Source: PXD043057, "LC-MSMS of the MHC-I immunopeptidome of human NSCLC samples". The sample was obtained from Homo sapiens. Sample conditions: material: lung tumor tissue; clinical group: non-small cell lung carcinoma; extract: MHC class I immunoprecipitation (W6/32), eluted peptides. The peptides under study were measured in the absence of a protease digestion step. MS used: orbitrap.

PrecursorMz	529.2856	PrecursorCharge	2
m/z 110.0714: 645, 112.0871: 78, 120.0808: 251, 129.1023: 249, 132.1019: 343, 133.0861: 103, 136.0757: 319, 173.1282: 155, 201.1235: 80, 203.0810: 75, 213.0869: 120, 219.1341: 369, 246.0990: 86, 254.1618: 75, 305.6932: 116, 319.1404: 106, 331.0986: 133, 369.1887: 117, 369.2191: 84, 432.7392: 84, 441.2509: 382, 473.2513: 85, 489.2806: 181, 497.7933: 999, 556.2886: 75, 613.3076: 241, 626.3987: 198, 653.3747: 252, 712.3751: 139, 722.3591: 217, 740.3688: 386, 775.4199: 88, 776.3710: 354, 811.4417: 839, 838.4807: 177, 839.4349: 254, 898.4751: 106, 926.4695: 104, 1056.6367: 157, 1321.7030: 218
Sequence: RPPQSSSVSL
Estimated probability: 90%
Other candidates: none close
Mods: none
Monoisotopic mass: 1056.5564 Da
Precursor mass error: +0.3 ppm
Explained intensity: 33%
Bond coverage: 4 of 9
Organism: Homo sapiens
Matched peaks: 112.0871 imm(R-NH3), 132.1019 y(1), 201.1235 y(2)-H2O, 219.1341 y(2), 254.1618 b(2), 712.3751 a(7), 722.3591 b(7)-H2O, 740.3688 b(7), 811.4417 a(8), 839.4349 b(8), 898.4751 a(9), 926.4695 b(9)